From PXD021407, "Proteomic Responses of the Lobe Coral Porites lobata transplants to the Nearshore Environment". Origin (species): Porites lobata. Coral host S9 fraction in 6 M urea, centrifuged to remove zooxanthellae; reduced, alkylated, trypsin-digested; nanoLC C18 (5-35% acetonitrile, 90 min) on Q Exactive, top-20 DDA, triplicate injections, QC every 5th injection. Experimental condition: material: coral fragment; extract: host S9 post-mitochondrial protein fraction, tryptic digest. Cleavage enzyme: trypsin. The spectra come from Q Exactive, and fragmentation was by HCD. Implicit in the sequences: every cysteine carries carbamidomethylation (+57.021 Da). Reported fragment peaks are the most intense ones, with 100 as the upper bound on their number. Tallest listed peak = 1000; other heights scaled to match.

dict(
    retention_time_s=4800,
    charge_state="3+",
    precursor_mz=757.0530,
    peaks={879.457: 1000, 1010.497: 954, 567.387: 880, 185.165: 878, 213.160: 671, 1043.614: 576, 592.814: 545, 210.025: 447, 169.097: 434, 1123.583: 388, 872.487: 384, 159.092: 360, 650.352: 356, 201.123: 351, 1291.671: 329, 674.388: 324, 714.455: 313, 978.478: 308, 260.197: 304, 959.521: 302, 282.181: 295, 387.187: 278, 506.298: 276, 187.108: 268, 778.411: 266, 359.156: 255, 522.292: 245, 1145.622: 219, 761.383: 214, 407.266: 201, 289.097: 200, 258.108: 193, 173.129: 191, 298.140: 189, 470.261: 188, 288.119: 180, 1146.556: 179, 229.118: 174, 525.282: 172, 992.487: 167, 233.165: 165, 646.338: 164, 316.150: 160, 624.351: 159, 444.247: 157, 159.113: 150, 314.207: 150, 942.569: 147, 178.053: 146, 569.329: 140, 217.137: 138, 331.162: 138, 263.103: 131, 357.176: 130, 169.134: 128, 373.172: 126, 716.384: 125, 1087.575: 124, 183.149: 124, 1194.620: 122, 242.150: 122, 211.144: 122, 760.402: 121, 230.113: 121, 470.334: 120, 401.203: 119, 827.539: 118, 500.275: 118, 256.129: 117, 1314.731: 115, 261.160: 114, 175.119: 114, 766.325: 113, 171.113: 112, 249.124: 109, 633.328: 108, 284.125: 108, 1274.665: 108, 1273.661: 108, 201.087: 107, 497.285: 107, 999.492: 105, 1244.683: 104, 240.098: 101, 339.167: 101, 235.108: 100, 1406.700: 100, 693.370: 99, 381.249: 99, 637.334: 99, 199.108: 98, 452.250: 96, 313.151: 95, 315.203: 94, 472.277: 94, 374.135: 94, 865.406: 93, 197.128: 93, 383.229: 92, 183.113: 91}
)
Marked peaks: 260.197: y2, 407.266: y3, 522.292: y4, 650.352: y5, 778.411: y6, 879.457: y7, 1010.497: y8, 1123.583: y9, 1194.620: y10, 1291.671: y11, 646.338: y11^2, 1406.700: y12, 213.160: b2, 314.207: b3, 716.384: b7, 978.478: b9, 633.328: y5-NH3, 760.402: y6-H2O, 761.383: y6-NH3, 992.487: y8-H2O, 1273.661: y11-H2O, 637.334: y11-H2O^2, 383.229: b4-H2O, 470.261: b5-H2O, 569.329: b6-H2O, 185.165: a2, 282.181: int. PAL, 284.125: int. DPA, 298.140: int. SVE-H2O, 316.150: int. SVE, 1274.665: y11-H2O iso1
Matches:
* IVTSSVEFDPALMTQQDFLK | 99%
Mods: none; Monoisotopic mass: 2268.1348 Da; Intensity explained: 40%; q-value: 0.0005; Cleavage: one end was not made by the enzyme